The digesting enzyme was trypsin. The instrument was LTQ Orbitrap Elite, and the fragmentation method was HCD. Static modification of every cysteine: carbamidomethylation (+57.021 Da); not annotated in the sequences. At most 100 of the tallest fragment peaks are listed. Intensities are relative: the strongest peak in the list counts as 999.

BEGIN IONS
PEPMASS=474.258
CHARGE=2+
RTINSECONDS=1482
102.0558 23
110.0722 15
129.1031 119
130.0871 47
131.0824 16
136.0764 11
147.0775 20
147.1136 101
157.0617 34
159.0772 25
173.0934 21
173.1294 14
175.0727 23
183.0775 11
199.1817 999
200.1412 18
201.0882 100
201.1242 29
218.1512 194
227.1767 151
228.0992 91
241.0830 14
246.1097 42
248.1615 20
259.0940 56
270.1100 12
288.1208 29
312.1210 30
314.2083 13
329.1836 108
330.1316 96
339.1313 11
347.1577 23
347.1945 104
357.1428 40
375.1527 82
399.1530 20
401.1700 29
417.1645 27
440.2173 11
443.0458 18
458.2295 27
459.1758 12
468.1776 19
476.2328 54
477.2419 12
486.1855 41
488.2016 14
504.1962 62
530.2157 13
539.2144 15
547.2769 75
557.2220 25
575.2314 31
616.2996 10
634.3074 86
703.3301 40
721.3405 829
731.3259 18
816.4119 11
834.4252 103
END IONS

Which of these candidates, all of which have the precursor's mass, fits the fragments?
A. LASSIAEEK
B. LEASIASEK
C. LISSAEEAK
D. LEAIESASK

C; LISSAEEAK.

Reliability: 99%
Fragment assignments: 199.1817 [a2]; 721.3405 [y7]; 218.1512 [y2]; 227.1767 [b2]; 129.1031 [y1-H2O]; 329.1836 [y3-H2O]; 347.1945 [y3]; 834.4252 [y8]; 147.1136 [y1]; 201.0882 [AE internal]; 330.1316 [AEE internal]; 228.0992 [SSA-H2O internal]; 634.3074 [y6]; 375.1527 [SSAE internal]; 547.2769 [y5]; 259.0940 [EE internal]; 476.2328 [y4]; 130.0871 [y1-NH3]; 246.1097 [SSA internal]; 703.3301 [y7-H2O]; 157.0617 [SS-H2O internal]; 312.1210 [AEE-H2O internal]; 201.1242 [y2-NH3]; 401.1700 [AEEA internal]; 288.1208 [SAE internal]; 458.2295 [y4-H2O]; 417.1645 [SAEE internal]; 159.0772 [SA internal]; 175.0727 [SS internal]; 102.0558 [imm(E)]; 173.0934 [AE-CO internal]; 147.0775 [SS-CO internal]; 200.1412 [y2-H2O]; 131.0824 [SA-CO internal]; 241.0830 [EE-H2O internal]; 314.2083 [b3]; 270.1100 [SAE-H2O internal]; 816.4119 [y8-H2O]; 183.0775 [AE-H2O internal]; 616.2996 [y6-H2O]